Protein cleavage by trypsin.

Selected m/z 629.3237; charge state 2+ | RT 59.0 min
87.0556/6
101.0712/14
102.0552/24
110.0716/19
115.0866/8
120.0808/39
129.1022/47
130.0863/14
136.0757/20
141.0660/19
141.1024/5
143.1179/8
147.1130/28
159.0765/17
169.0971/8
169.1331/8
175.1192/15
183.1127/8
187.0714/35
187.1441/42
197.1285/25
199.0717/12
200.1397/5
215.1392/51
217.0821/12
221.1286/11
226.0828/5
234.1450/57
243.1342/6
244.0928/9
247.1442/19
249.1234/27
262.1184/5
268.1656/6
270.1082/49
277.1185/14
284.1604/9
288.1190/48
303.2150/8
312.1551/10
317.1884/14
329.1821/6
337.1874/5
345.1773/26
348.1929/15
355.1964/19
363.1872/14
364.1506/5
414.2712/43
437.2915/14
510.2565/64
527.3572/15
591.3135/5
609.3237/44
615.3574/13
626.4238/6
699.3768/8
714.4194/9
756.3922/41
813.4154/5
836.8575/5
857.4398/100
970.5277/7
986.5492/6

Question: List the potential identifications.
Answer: ADTLTFVFESK (99%)

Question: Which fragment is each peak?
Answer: {"102.0552": "imm(E)", "120.0808": "imm(F)", "129.1022": "y1-H2O", "130.0863": "y1-NH3", "147.1130": "y1", "159.0765": "a2", "187.0714": "b2", "187.1441": "int. TL-CO", "197.1285": "int. TL-H2O", "199.0717": "int. DT-H2O", "215.1392": "int. TL", "217.0821": "int. DT", "221.1286": "int. TF-CO", "234.1450": "y2", "247.1442": "int. FV", "249.1234": "int. TF", "270.1082": "b3-H2O", "277.1185": "int. FE", "288.1190": "b3", "345.1773": "y3-H2O", "348.1929": "int. TFV", "363.1872": "y3", "364.1506": "int. FES", "510.2565": "y4", "591.3135": "y5-H2O", "609.3237": "y5", "756.3922": "y6", "857.4398": "y7", "970.5277": "y8"}

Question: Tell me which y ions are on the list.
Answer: y1, y2, y3, y4, y5, y6, y7 and y8.

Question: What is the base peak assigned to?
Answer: You are looking at y7 at m/z 857.4398, which corresponds to the last 7 residues (TFVFESK), charge 1+.

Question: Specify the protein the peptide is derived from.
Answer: DNA sliding clamp PCNA (A0A3Q0KFE4), residues 96 to 106 (shared; other genes: 1).